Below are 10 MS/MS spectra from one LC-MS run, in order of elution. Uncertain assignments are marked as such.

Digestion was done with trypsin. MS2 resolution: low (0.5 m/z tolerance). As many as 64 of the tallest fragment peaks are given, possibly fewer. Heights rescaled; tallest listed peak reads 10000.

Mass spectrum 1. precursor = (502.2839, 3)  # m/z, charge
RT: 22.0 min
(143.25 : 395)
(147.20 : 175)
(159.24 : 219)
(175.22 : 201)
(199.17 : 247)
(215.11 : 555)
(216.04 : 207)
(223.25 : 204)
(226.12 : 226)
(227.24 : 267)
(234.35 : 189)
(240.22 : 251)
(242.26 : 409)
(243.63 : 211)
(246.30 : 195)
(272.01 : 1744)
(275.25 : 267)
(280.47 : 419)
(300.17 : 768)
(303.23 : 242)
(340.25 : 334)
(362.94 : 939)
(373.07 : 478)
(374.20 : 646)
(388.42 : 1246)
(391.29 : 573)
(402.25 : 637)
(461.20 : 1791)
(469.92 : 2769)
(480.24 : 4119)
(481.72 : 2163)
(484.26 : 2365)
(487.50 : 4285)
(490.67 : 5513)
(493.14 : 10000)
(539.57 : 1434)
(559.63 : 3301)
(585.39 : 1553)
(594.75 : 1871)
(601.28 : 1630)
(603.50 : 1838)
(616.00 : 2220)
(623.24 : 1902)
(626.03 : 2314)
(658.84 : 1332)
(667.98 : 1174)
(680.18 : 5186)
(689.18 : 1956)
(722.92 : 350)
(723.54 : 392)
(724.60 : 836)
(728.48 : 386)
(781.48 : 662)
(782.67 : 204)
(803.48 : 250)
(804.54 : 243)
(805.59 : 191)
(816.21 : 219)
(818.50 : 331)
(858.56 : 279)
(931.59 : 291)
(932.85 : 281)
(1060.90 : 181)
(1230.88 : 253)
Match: VAEYNILEGKLQK [95%]
PTMs: none | Molecular formula: C68H113N17O21 | Explained intensity: 29% | Backbone bonds with an ion: 6 of 12 | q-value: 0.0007 | Neutral mass: 1503.830 Da
Annotated peaks: 147.20 y1; 275.25 y2; 388.42 y3; 603.50 y10^2; 667.98 y11^2; 300.17 b3; 803.48 b7; 402.25 b7^2; 559.63 b10^2; 616.00 b11^2; 680.18 b12^2; 658.84 y11-H2O^2; 143.25 a2; 272.01 a3; 594.75 y10-H2O^2 or y10-NH3^2

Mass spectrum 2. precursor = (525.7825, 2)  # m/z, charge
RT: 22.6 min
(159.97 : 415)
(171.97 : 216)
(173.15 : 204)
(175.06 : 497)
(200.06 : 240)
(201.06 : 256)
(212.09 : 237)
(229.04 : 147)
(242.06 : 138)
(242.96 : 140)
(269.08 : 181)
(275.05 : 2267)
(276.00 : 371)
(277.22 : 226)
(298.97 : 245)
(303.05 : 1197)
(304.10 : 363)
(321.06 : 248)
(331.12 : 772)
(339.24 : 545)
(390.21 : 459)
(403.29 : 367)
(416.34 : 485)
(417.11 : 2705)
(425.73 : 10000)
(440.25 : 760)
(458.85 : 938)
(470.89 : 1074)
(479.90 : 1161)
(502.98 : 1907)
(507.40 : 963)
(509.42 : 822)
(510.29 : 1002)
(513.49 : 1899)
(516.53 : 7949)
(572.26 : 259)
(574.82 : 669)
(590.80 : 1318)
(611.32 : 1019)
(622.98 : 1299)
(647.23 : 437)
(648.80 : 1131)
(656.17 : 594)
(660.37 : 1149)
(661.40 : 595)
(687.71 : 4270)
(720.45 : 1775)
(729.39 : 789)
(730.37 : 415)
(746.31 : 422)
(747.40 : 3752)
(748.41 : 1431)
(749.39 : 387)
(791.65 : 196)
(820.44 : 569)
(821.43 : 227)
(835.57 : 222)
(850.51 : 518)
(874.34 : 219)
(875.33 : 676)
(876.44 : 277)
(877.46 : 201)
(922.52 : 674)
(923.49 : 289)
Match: EAYIAISQR [99%]
PTMs: none | Molecular formula: C46H75N13O15 | Explained intensity: 40% | Backbone bonds with an ion: 5 of 8 | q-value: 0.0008 | Neutral mass: 1049.550 Da
Annotated peaks: 175.06 y1; 303.05 y2; 390.21 y3; 687.71 y6; 850.51 y7; 425.73 y7^2; 201.06 b2; 720.45 a7; 516.53 p-H2O^2

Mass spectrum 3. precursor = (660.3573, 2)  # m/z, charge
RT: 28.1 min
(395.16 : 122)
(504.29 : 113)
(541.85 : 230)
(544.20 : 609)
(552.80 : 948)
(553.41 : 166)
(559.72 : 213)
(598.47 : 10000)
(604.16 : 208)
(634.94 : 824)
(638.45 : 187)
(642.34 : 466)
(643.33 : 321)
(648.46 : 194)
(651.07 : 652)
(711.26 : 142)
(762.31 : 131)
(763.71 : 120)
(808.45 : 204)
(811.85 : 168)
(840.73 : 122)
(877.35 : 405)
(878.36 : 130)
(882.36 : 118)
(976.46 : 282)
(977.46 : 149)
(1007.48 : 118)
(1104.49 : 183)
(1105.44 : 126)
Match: IAQAQGLKDGYR [90%]
PTMs: none | Molecular formula: C57H94N18O18 | Explained intensity: 2% | Backbone bonds with an ion: 2 of 11 | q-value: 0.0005 | Neutral mass: 1318.700 Da
Annotated peaks: 808.45 y7; 604.16 y11^2

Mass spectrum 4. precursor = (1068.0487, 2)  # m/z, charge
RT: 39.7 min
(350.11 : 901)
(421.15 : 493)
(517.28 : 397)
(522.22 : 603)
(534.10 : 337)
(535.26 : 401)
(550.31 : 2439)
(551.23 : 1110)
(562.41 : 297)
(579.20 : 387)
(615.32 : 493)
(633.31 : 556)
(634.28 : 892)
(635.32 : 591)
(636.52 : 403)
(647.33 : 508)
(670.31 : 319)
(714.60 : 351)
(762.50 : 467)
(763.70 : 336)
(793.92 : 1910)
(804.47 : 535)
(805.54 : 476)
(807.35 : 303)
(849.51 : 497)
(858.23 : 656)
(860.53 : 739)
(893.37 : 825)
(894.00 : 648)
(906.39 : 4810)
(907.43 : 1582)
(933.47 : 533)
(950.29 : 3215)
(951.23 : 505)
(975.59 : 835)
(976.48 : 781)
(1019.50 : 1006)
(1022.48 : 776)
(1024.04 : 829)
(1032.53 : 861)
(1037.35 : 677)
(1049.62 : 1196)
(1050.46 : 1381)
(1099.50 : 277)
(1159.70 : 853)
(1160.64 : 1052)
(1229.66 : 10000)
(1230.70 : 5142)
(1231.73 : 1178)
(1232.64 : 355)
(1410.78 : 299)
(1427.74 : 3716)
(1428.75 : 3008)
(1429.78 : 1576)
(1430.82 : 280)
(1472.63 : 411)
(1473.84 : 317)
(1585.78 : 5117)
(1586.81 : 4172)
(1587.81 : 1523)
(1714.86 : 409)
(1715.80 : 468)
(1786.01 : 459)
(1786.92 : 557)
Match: VHLAEPSGDPAKEC[Carbamidomethyl]KEIVR [90%]
PTMs: carbamidomethylation on C14 | Molecular formula: C91H151N27O30S | Explained intensity: 56% | Backbone bonds with an ion: 8 of 18 | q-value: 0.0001 | Neutral mass: 2134.083 Da
Annotated peaks: 804.47 y6; 933.47 y7; 1229.66 y10; 615.32 y10^2; 1585.78 y14; 1714.86 y15; 1786.01 y16; 893.37 y16^2; 950.29 y17^2; 350.11 b3; 421.15 b4; 550.31 b5; 647.33 b6; 906.39 b9; 522.22 a5; 551.23 b5 isotope; 907.43 b9 isotope; 1230.70 y10 isotope; 1586.81 y14 isotope; 1715.80 y15 isotope; 1786.92 y16 isotope

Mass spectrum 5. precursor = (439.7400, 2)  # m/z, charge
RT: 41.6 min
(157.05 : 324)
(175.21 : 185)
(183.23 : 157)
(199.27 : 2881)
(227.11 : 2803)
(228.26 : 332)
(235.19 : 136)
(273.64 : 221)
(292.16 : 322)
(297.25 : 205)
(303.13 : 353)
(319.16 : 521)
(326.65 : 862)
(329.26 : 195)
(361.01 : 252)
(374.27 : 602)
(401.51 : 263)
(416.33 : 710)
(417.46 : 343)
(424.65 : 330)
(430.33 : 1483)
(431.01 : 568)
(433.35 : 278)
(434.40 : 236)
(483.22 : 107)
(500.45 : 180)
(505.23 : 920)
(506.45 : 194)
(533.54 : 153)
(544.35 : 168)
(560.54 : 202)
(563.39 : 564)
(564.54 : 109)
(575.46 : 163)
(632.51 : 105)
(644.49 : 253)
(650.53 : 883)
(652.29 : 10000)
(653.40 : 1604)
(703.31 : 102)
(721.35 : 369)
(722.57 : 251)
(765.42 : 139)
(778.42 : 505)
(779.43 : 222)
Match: LIFADGSR [90%]
PTMs: none | Molecular formula: C39H63N11O12 | Explained intensity: 65% | Backbone bonds with an ion: 3 of 7 | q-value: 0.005 | Neutral mass: 877.465 Da
Annotated peaks: 319.16 y3; 505.23 y5; 652.29 y6; 326.65 y6^2; 227.11 b2; 374.27 b3; 157.05 y1-H2O; 199.27 a2; 653.40 y6 isotope

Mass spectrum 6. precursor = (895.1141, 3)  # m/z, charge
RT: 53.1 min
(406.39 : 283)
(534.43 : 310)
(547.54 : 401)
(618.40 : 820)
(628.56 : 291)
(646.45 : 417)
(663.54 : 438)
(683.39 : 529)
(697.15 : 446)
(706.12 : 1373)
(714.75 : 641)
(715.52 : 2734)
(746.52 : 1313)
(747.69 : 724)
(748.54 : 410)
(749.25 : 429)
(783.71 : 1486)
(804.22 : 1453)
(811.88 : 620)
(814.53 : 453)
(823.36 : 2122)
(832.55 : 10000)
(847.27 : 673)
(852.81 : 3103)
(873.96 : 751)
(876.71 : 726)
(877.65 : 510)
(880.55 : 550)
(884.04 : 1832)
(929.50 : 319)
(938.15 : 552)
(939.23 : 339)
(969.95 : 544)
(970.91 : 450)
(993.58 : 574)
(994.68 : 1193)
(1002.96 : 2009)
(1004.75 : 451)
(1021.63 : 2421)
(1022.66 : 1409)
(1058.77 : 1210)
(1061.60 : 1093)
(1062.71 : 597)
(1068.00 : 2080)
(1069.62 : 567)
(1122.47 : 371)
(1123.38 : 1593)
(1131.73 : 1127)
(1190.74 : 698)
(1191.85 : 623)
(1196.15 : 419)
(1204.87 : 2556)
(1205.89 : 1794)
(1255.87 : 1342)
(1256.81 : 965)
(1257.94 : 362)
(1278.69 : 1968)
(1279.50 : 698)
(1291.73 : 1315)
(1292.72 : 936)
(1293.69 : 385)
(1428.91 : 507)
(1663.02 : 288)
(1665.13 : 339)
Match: KFFQEEVIPHHTEWEKAGEVSR [99%]
PTMs: none | Molecular formula: C122H179N33O36 | Explained intensity: 34% | Backbone bonds with an ion: 12 of 21 | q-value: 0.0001 | Neutral mass: 2682.320 Da
Annotated peaks: 618.40 y6; 746.52 y7; 1061.60 y9; 1190.74 y10; 1291.73 y11; 646.45 y11^2; 1428.91 y12; 783.71 y13^2; 1663.02 y14; 938.15 y16^2; 1002.96 y17^2; 1204.87 y20^2; 852.81 y21^3; 1021.63 b8; 628.56 b10^2; 697.15 b11^2; 406.39 b3-NH3; 534.43 b4-NH3; 1022.66 b8 isotope; 1062.71 y9 isotope; 1191.85 y10 isotope; 1292.72 y11 isotope

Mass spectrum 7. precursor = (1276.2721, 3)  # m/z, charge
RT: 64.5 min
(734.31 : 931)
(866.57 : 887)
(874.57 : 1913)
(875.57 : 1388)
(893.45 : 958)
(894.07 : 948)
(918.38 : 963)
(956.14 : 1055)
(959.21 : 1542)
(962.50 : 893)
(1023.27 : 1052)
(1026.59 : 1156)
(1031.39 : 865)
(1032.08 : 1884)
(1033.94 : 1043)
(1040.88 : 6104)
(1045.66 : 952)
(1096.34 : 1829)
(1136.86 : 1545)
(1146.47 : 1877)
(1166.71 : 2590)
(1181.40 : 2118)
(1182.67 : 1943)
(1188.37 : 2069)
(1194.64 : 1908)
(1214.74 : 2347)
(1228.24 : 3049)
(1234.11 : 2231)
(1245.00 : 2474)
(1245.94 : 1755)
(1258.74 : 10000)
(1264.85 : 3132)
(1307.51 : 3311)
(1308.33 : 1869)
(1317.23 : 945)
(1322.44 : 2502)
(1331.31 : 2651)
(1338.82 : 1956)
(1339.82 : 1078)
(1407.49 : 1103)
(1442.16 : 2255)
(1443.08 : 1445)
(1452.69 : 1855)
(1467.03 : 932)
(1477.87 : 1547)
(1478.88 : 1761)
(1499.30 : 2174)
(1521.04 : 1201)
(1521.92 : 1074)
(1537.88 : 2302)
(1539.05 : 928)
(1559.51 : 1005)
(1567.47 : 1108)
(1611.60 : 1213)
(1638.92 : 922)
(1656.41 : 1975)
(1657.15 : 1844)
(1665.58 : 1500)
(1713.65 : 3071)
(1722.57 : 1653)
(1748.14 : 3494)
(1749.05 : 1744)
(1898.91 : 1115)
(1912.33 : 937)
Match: EWGYASHNGPDHWHELYPIAKGDNQSPIELHTK [90%]
PTMs: none | Molecular formula: C173H244N48O52 | Explained intensity: 44% | Backbone bonds with an ion: 9 of 32 | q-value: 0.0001 | Neutral mass: 3825.794 Da
Annotated peaks: 1166.71 y10; 1338.82 y12; 1467.03 y13; 734.31 y13^2; 1748.14 y16; 874.57 y16^2; 956.14 y17^2; 1307.51 y22^2; 1442.16 y25^2; 1567.47 y27^2; 1045.66 y27^3; 1214.74 b11; 959.21 b16^2; 1040.88 b17^2; 1181.40 b20^2; 1331.31 b23^2; 1665.58 b29^2; 1898.91 b16-H2O; 1322.44 b23-H2O^2; 1656.41 b29-H2O^2; 1136.86 b19-H2O^2 or y20-H2O^2; 1264.85 b22-H2O^2 or y11-NH3; 1537.88 y14 or b13; 1339.82 y12 isotope; 1749.05 y16 isotope

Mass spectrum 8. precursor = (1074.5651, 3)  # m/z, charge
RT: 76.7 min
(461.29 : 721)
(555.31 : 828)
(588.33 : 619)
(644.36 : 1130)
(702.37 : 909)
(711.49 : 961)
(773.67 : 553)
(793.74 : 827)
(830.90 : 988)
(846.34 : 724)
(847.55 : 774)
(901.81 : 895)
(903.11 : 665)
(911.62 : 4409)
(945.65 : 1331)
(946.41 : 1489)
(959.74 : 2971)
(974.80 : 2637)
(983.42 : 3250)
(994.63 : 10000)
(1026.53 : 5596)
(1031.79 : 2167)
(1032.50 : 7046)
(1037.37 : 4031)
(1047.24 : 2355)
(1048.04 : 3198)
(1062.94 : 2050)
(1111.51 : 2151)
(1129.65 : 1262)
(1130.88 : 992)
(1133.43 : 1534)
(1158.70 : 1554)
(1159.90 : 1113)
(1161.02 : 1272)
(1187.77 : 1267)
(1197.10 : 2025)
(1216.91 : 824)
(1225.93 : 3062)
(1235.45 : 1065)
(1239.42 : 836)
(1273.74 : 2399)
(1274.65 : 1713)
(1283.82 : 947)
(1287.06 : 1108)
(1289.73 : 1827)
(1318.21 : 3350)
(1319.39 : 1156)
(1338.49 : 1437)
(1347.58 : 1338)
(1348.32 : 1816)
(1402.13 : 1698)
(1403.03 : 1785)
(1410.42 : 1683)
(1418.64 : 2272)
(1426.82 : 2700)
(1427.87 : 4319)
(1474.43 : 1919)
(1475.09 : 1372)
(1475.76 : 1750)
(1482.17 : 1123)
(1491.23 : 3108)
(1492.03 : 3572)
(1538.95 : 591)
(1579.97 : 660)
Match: DLTWDAKAGTIM[Oxidation]SRPSRVSLILTLWSC[Carbamidomethyl]K [55%]
Neutral mass: 3220.673 Da
Annotated peaks: 1133.43 y9; 1475.76 y12; 1161.02 y20^2; 1197.10 y21^2; 903.11 y24^3; 702.37 b6; 1187.77 y21-H2O^2; 830.90 b15^2 or y14^2

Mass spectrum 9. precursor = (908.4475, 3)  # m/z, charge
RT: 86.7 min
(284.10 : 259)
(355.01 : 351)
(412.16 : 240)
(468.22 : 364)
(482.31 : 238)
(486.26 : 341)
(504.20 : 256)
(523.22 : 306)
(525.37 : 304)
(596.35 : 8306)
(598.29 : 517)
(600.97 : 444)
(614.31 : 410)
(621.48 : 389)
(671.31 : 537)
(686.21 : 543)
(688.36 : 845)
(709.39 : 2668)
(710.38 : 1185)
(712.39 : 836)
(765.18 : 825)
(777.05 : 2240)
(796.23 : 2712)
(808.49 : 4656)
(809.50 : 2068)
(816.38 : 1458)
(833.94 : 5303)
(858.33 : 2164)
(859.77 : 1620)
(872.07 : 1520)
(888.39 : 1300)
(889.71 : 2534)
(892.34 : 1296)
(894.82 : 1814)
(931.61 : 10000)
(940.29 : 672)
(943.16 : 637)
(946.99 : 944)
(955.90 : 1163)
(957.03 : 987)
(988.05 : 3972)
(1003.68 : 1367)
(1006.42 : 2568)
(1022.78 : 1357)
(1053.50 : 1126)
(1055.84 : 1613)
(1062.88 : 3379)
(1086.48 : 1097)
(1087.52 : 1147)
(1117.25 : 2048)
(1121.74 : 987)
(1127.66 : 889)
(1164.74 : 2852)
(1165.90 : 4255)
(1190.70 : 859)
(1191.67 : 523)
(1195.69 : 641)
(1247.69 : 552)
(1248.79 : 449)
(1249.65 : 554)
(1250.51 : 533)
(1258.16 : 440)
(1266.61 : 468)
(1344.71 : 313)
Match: DAPGEPLPGC[Carbamidomethyl]LSPSGFPNPPGFFPLR [50%] / QPKQQQATEIHADKLSPGSC[Carbamidomethyl]HPHK via the M+1 peak [5%]
Another sequence also explains some of the peaks.
Neutral mass: 2722.321 Da
Annotated peaks under the best match: 765.18 y14^2; 808.49 y15^2; 1127.66 y21^2; 777.05 b8; 833.94 b9; 888.39 b18-H2O^2; 1087.52 b22-H2O^2; 1022.78 b21^2 or y19^2

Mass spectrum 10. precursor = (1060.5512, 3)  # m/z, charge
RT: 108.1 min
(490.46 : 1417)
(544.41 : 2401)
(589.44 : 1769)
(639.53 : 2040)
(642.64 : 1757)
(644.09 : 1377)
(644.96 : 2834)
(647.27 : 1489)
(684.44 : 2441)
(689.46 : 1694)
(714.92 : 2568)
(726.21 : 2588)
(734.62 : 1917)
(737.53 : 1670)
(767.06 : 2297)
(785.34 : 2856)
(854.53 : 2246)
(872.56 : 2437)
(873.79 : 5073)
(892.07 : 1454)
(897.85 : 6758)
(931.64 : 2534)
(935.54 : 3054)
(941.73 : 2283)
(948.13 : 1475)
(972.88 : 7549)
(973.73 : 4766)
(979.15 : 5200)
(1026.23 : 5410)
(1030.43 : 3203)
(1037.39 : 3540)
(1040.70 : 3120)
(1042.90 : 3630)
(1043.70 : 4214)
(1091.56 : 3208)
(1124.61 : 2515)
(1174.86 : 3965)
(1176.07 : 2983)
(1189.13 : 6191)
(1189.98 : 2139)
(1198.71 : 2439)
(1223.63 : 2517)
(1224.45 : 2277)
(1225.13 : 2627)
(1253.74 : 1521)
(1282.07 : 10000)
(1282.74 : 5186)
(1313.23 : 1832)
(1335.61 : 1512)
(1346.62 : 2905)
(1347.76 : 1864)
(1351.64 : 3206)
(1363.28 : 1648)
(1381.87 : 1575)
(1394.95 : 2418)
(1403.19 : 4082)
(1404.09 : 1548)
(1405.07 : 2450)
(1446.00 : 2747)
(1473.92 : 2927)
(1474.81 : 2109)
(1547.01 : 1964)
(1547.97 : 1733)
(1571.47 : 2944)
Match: VFQDKDAMLNAAFALAADISSKSPVAVQGSK [99%]
PTMs: none | Molecular formula: C140H227N37O45S | Explained intensity: 26% | Backbone bonds with an ion: 11 of 30 | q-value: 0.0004 | Neutral mass: 3178.632 Da
Annotated peaks: 589.44 y6; 785.34 y8; 872.56 y9; 544.41 y11^2; 1174.86 y12; 737.53 y15^2; 1189.13 y24^2; 1282.07 y26^2; 897.85 y27^3; 1403.19 y28^2; 490.46 b4; 935.54 b8; 1473.92 y15 or b29^2